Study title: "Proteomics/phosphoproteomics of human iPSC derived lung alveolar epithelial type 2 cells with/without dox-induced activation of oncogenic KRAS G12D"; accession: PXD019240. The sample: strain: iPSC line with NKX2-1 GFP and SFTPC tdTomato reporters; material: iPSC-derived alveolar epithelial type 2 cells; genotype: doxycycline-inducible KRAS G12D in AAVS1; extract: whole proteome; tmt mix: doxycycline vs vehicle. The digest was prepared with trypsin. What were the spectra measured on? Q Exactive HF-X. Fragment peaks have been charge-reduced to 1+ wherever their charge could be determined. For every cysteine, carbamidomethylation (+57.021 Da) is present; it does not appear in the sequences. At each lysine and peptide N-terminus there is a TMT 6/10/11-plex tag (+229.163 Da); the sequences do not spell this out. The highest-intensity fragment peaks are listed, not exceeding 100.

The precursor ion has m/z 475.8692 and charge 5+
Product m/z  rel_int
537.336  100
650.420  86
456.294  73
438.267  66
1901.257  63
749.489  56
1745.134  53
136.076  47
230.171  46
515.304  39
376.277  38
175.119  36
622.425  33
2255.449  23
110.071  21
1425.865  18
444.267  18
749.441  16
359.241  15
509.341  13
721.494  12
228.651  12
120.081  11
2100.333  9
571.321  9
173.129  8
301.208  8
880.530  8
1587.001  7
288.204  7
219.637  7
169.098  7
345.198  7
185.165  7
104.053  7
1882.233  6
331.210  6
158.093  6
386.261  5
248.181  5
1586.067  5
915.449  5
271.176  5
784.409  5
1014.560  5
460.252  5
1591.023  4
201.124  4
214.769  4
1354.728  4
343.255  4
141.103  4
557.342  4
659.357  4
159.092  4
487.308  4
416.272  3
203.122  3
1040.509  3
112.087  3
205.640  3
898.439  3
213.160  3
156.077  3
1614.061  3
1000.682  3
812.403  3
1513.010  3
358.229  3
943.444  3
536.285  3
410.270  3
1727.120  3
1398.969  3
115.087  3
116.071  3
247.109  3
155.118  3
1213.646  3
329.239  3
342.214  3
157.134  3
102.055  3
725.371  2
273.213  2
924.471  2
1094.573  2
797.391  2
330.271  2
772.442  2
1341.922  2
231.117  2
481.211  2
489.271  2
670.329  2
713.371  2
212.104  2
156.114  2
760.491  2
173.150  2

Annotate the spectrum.
175.119 [y1 +R], 288.204 [y2 +L], 359.241 [y3 +A], 456.294 [y4 +P], 228.651 [y4++], 571.321 [y5 +D], 301.208 [b1 +A], 438.267 [b2 +H], 219.637 [b2++], 537.336 [b3 +V], 650.420 [b4 +I], 749.489 [b5 +V], 880.530 [b6 +M], 158.093 [y1-NH3], 271.176 [y2-NH3], 342.214 [y3-NH3], 273.213 [a1], 410.270 [a2], 509.341 [a3], 622.425 [a4], 721.494 [a5], 141.103 [int(PA-CO)], 169.098 [int(PA)], 173.129 [int(SI-CO)], 185.165 [int(VI-CO)], 201.124 [int(SI)], 203.122 [int(VM-CO)], 212.104 [int(PN)], 213.160 [int(VI)], 231.117 [int(VM)], 104.053 [imm(M)], 110.071 [imm(H)], 112.087 [imm(R-NH3)], 230.171 [whole tag]

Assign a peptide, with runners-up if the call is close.
AHVIVMAATNRPNSIDPALR (secure, 99%)